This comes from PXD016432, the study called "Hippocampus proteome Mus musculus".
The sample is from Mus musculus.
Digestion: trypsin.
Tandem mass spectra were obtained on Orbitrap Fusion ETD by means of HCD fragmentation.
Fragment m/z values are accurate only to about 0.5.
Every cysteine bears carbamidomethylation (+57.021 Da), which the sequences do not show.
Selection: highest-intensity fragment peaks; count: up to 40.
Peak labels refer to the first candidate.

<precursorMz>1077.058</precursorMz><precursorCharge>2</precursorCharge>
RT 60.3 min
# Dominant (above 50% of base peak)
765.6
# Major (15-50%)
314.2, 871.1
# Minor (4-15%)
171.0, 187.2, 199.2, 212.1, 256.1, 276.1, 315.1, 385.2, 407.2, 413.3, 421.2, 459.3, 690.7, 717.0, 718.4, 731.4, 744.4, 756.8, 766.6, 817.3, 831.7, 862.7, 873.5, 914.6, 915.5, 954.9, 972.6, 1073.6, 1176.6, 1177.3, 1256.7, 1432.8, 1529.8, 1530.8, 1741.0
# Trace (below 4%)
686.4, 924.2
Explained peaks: y13^2 = 765.6, b3 = 314.2, y15^2 = 871.1, a4 = 385.2, y13 = 1529.8, b2 = 199.2, b4 = 413.3, y13 M+1 = 1530.8, y15 = 1741.0, y6 = 718.4, y9 = 1073.6, y12^2 = 717.0, b11-NH3 = 1176.6, y12 = 1432.8
Top candidate: VVDVPNPPFDLELTNQLDK, 0.90
Modifications: none | Bond coverage: 7 of 18 | From protein: Isoform 2 of Neuronal cell adhesion molecule (Nrcam, Q810U4-2) | Residues: 627-645 | Neutral mass: 2152.101 Da